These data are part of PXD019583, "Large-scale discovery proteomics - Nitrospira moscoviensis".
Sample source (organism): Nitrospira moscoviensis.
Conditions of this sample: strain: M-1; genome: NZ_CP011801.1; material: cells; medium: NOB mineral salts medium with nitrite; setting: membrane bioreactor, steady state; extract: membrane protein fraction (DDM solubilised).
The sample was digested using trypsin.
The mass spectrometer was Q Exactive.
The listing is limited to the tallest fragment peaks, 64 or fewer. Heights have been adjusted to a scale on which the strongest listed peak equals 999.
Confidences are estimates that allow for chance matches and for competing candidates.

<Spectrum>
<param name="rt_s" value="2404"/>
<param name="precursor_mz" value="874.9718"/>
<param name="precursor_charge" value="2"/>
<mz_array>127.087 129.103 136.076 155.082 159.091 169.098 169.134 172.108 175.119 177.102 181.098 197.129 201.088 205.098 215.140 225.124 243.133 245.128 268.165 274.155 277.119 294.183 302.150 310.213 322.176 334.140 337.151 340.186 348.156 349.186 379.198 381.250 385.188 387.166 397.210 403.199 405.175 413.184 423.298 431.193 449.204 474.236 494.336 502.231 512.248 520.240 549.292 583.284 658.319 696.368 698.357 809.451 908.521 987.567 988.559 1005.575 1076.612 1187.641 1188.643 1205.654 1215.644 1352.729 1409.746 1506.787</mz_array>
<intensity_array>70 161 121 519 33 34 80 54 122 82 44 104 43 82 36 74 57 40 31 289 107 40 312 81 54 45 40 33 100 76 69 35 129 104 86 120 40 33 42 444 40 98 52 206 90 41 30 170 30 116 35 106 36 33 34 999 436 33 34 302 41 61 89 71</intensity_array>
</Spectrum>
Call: (fo)-LTPGFEAPVLLAYSSR
How sure: 85%
Elemental formula: C81H125N19O24
Precursor error: +8.3 ppm
Bonds covered: 13 of 15
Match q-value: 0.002
From protein: Glutamine synthetase (glnA, A0A0K2G9R8)
Protein positions: 321-336
Species: Nitrospira moscoviensis
Measured neutral mass: 1747.929 Da
Stretches of unproven order: L1-T2
Marked peaks:
127.087  int PG-CO
136.076  imm(Y)
155.082  int PG
169.098  int AP
169.134  int PV-CO
175.119  y1
177.102  int GF-CO
197.129  int PV
201.088  int EA
205.098  int GF
215.140  a2
225.124  b2-H2O
243.133  b2
245.128  y2-NH3
268.165  int APV
277.119  int FE
302.150  int PGF
310.213  int PVL
322.176  b3-H2O
334.140  int GFE
340.186  b3
348.156  int FEA
349.186  y3
379.198  b4-H2O
381.250  int APVL
397.210  b4
403.199  int TPGF
405.175  int GFEA
423.298  int PVLL
431.193  int PGFE
494.336  int PVLLA
502.231  int PGFEA
512.248  y4
583.284  y5
696.368  y6
809.451  y7
908.521  y8
987.567  y9-H2O
1005.575  y9
1076.612  y10
1187.641  y11-H2O
1188.643  y11-H2O M+1
1205.654  y11
1352.729  y12
1409.746  y13
1506.787  y14